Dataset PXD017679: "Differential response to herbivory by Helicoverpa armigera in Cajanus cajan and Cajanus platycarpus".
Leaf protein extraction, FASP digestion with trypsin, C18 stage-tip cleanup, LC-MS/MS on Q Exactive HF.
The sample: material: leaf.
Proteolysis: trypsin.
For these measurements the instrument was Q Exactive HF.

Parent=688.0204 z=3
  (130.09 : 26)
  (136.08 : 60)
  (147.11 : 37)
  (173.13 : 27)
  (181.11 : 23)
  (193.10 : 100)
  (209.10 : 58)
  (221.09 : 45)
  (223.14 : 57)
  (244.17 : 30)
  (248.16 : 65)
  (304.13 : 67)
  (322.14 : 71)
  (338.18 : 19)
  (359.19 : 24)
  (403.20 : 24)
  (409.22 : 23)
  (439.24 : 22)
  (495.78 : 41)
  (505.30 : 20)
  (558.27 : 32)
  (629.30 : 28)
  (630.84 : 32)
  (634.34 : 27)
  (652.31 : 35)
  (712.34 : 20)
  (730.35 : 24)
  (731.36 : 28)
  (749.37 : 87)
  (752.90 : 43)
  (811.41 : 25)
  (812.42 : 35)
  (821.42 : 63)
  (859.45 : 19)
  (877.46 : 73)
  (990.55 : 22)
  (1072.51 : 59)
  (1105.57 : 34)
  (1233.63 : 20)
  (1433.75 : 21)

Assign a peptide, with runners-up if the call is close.
GYTVHATVQDIKDEKETK, 99%

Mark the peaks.
- a(2), 193.10
- y(6), 749.37
- y(7), 877.46
- b(3), 322.14
- b(3)-H2O, 304.13
- y(2), 248.16
- y(14)²⁺, 821.42
- imm(Y), 136.08
- b(10), 1072.51
- int HA, 209.10
- b(2), 221.09
- y(13)²⁺, 752.90
- y(8)²⁺, 495.78
- y(1), 147.11
- y(14)-H2O²⁺, 812.42
- y(9), 1105.57
- b(5), 558.27
- b(6), 629.30
- y(6)-H2O, 731.36
- y(5), 634.34
- y(1)-NH3, 130.09
- b(8)-H2O, 811.41
- b(4)-H2O, 403.20
- y(3)-H2O, 359.19
- b(7), 730.35
- int TVHA, 409.22
- int HA-CO, 181.11
- y(7)²⁺, 439.24
- y(8), 990.55
- y(12), 1433.75
- b(7)-H2O, 712.34
- y(4), 505.30
- y(10), 1233.63
- y(7)-H2O, 859.45
- int TVH, 338.18

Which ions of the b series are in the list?
b2, b3, b5, b6, b7 and b10.